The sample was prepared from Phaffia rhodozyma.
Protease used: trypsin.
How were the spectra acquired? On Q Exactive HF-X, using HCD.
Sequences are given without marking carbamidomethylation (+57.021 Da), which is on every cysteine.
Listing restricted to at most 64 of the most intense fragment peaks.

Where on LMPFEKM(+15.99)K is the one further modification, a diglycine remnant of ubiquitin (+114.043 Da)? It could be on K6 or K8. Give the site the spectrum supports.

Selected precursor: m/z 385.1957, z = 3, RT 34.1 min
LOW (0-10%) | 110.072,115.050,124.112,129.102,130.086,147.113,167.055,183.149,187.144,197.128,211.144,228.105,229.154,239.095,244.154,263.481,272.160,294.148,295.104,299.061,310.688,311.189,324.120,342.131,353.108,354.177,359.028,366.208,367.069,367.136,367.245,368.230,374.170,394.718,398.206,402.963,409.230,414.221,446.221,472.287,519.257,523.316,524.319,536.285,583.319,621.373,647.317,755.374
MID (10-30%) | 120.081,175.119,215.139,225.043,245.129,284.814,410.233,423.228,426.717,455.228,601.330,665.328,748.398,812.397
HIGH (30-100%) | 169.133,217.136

The observation of y1 at 147.113 and y2 at 294.148 is consistent with K6 and inconsistent with K8. The modification lies on K6, hence LMPFEK(+114.04)M(+15.99)K.

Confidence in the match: 99%
Marked peaks:
y1	147.11
y2	294.15
y3	536.29
y4	665.33
y5	812.40
y6++	455.23
b2	245.13
y1-H2O	129.10
y1-NH3	130.09
y3-CH4SO	472.29
y3-NH3	519.26
y4-CH4SO	601.33
y4-H2O	647.32
y5-CH4SO	748.40
y6-CH4SO++	423.23
y6-H2O++	446.22
a2	217.14
int(PFE)	374.17
F immonium	120.08